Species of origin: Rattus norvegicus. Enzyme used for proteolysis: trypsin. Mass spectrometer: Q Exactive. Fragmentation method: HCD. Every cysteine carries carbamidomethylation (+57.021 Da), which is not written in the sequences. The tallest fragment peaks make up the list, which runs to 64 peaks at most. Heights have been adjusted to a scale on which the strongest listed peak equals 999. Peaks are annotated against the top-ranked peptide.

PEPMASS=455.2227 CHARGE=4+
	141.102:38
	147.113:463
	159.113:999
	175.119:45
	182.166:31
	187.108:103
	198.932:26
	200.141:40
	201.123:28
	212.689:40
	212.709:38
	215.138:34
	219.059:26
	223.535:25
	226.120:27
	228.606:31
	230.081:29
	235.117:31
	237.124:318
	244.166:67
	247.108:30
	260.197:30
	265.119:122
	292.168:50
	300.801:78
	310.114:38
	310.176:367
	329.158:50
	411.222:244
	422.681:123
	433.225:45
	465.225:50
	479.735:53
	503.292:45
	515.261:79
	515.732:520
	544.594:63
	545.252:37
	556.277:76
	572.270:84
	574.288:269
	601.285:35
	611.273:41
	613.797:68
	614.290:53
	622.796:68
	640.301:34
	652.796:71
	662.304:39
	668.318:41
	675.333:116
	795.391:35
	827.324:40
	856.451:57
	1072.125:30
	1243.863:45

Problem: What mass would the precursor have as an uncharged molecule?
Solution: With 1.00728 as the proton mass, (m/z − 1.00728) × 4 = 1816.862 Da.

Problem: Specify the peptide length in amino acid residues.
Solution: The peptide has 15 residues.

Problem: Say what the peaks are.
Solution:
147.113 → y1
159.113 → a2
187.108 → b2
215.138 → int IT
226.120 → b3-18
237.124 → int TY-28
247.108 → int TY-18
265.119 → int TY
310.176 → y2
329.158 → int GRD
411.222 → y3
515.261 → b5
515.732 → b9^2+
544.594 → y13^3+
556.277 → y4-18
572.270 → b10^2+
574.288 → y4
613.797 → b11-18^2+
614.290 → b11-17^2+
622.796 → b11^2+
675.333 → y5

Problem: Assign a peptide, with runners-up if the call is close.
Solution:
- SVGRDDREDITYTYK, near certain, 99%

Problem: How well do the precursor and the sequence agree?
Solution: Theory gives m/z 455.2221; the error is then +1.4 ppm.